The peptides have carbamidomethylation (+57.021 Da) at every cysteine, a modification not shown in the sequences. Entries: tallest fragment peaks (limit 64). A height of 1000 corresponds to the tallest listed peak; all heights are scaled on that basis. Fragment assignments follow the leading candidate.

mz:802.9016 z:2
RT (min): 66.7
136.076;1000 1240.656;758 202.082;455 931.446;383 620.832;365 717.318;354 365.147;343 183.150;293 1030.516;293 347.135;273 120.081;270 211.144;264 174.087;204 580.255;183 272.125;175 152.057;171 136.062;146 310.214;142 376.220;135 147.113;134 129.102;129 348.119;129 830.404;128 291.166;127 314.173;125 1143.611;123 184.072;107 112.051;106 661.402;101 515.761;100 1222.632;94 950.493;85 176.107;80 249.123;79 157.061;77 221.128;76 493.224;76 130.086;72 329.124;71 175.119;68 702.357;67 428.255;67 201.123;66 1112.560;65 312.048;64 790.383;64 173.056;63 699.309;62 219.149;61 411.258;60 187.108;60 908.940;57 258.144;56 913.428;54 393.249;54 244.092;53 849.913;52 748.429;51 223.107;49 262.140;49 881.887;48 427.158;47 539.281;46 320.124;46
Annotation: 147.11 -> y1, 291.17 -> y3, 493.22 -> y5, 580.26 -> y6, 717.32 -> y7, 830.40 -> y8, 931.45 -> y9, 1030.52 -> y10, 515.76 -> y10^2, 1143.61 -> y11, 1240.66 -> y12, 620.83 -> y12^2, 702.36 -> y13^2, 202.08 -> b2, 365.15 -> b3, 1112.56 -> b10, 129.10 -> y1-18, 130.09 -> y1-17, 699.31 -> y7-18, 913.43 -> y9-18, 1222.63 -> y12-18, 184.07 -> b2-18, 347.14 -> b3-18, 348.12 -> b3-17, 174.09 -> a2, 173.06 -> internal-DG, 183.15 -> internal-PI-28, 201.12 -> internal-VT, 211.14 -> internal-PI, 310.21 -> internal-PIV, 411.26 -> internal-PIVT, 427.16 -> internal-HSSD, 661.40 -> internal-PIVTLH, 136.08 -> Y immonium
Matches: {"NSYPIVTLHSSDGSK": "99%"}
Molecular formula: C69H109N19O25 | Theoretical neutral mass: 1603.7842 Da | Precursor error: +2.8 ppm | Backbone bonds with an ion: 11 of 14 | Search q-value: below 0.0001 | Taxon: Caenorhabditis elegans | Measured neutral mass: 1603.789 Da | Residues whose order the peaks leave open: N1-S2, S11-D12, G13-S14

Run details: Organisms in this study: Caenorhabditis elegans and Homo sapiens. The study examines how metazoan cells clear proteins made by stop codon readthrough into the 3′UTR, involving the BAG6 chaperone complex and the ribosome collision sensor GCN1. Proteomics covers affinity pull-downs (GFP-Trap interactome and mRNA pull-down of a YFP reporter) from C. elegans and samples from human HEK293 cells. The proteins were cleaved with trypsin. Instrument: Q Exactive HF; fragmentation: HCD.